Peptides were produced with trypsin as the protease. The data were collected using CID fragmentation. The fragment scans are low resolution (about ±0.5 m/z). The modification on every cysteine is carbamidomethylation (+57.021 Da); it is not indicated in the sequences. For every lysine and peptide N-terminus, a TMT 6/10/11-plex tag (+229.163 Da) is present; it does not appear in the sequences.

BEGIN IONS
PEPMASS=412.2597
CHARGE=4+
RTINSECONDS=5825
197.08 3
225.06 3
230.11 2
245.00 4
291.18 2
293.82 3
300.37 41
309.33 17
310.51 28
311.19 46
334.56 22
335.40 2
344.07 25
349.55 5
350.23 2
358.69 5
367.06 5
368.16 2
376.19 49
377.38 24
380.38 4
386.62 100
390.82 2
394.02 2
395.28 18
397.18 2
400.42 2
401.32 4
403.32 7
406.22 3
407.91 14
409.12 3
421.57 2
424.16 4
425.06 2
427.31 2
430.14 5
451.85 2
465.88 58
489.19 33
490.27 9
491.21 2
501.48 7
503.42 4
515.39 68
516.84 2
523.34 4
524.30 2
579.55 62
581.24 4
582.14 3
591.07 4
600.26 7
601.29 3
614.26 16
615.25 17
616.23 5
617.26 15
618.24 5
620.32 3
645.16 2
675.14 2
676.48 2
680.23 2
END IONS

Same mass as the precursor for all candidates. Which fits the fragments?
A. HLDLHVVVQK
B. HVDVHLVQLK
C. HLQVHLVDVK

HVDVHLVQLK, labeled B. The number of matched b and y ions is 5 for A, 21 for B and 6 for C.

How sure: 99%
Identified fragments:
309.33 y3(2+)
344.07 b7(3+)
367.06 b1
376.19 y1
386.62 b8(3+)
407.91 precursor-H2O(4+)
465.88 b6(2+)
489.19 y2
490.27 y2 13C
515.39 b7(2+)
579.55 b8(2+)
581.24 b3
600.26 y3-NH3
601.29 y3-NH3 13C
617.26 y3
618.24 y3 13C
680.23 b4